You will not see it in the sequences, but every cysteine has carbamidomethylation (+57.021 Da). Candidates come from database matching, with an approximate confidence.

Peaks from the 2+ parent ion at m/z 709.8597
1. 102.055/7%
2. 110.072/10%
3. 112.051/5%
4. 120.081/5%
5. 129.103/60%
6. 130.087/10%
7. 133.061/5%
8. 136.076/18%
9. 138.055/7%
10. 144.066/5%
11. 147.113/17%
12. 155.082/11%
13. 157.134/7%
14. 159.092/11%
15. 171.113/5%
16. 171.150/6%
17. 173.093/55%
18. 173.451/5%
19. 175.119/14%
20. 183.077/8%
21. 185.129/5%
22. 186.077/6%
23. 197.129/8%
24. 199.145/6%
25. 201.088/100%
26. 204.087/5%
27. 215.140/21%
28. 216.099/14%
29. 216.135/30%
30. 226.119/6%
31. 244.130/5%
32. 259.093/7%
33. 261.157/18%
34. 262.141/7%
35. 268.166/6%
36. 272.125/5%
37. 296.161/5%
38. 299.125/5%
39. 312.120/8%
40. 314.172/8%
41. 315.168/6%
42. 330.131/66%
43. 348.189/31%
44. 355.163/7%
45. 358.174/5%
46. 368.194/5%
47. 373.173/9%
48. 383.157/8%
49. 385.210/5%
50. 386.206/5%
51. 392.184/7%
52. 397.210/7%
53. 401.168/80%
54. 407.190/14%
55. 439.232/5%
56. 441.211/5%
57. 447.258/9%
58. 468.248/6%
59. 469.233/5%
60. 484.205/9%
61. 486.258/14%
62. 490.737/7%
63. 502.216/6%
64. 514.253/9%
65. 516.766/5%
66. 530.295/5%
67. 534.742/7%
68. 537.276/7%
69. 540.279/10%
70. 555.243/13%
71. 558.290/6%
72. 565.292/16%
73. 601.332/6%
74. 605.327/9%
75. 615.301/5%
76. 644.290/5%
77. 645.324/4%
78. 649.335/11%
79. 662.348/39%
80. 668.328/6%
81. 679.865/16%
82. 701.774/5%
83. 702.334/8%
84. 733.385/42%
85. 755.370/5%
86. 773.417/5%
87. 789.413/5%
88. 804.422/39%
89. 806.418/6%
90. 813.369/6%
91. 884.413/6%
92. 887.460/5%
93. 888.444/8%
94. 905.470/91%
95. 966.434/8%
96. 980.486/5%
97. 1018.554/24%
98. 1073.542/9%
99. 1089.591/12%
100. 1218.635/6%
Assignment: AEEAITAAGGTVSKN
Match confidence: 99%
Formula: C58H99N17O24; Theoretical neutral mass: 1417.7049 Da; Mass error: -0.0 ppm; Matched intensity: 63%; Bond coverage: 12 of 14; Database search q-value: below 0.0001; Neutral mass: 1417.705 Da; Residues the ladder does not order: A1-E2, G10-T11
Labelled peaks:
201.088  b2+
905.470  y10+
401.168  b4+
330.131  b3+
173.093  a2+
733.385  y8+
662.348  y7+
804.422  y9+
348.189  y3+
216.135  int SK
1018.554  y11+
215.140  int IT
261.157  y2+
216.099  int GGT
486.258  a5+
1089.591  y12+
514.253  b5+
447.258  y4+
605.327  y6+
373.173  a4+
888.444  y10-NH3+
312.120  b3-H2O+
314.172  int EAI
197.129  int IT-H2O
183.077  b2-H2O+
383.157  b4-H2O+
102.055  immonium E
259.093  int EE
157.134  int AI-CO
315.168  int GGTV
668.328  b7-H2O+
1218.635  y13+
530.295  y5-H2O+
244.130  y2-NH3+
887.460  y10-H2O+
296.161  int EAI-H2O
615.301  b6+
185.129  int AI
133.061  y1+
645.324  y7-NH3+

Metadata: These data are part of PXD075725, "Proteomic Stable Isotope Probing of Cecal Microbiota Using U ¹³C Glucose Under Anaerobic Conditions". The protease here was trypsin. Run on Orbitrap Fusion Lumos, fragmented with HCD.